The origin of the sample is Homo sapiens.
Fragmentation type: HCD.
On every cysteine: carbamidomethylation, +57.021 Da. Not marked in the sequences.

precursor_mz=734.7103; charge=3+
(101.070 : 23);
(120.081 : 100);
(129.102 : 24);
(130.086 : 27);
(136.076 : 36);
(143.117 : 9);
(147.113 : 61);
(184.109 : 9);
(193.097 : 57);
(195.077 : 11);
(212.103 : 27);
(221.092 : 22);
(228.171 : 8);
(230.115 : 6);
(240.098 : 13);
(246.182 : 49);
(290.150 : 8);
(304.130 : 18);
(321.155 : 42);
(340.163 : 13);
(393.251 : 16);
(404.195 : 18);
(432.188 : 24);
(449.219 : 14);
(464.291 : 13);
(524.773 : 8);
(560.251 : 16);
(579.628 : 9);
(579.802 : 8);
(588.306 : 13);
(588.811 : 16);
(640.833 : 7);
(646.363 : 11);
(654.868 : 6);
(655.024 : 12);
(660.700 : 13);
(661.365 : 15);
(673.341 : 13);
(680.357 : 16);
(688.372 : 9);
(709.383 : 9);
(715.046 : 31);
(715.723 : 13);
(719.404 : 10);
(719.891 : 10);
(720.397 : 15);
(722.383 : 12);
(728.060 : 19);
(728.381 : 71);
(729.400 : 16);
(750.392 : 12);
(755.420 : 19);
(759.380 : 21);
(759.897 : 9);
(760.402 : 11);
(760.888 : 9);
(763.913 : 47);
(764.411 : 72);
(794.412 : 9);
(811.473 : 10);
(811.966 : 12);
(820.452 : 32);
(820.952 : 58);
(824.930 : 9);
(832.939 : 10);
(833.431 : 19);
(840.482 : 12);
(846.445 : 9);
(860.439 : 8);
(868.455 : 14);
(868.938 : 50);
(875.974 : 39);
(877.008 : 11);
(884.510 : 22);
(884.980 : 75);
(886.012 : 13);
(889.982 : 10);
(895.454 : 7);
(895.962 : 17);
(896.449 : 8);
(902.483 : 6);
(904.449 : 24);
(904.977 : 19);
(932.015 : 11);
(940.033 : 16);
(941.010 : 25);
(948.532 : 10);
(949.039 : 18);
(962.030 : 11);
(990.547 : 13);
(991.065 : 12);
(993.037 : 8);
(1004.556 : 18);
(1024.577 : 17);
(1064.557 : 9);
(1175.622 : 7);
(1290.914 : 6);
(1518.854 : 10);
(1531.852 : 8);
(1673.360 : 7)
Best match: [+42.0106]-YTQQLAFRQPSSAFAAFVK (strong)
Modified residues: acetylation on the N-terminus
Elemental formula: C103H152N26O28
Calculated monoisotopic mass: 2201.1269 Da
Precursor mass error: -8.1 ppm
Bonds covered: 9 of 18
Precursor neutral mass: 2201.109 Da
Residues the ladder does not order: Y1-Q4, R8-A13, F14-A15
Fragment ions: y1 +K at 147.113, y2 +V at 246.182, y3 +F at 393.251, y4 +A at 464.291, y12^2 at 654.868, y13^2 +F at 728.381, y14^2 +A at 763.913, y15^2 +L at 820.452, b13^2 at 760.888, y1-18 at 129.102, y1-17 at 130.086, y2-18 at 228.171, y13-17^2 at 719.891, y16-17^2 at 875.974, b11-17^2 at 673.341, b16-18^2 at 896.449, int(AFA) at 290.150, immonium Q at 101.070, immonium F at 120.081, immonium Y at 136.076, y13-17^2+i at 720.397, y14^2+i at 764.411, y15^2+i at 820.952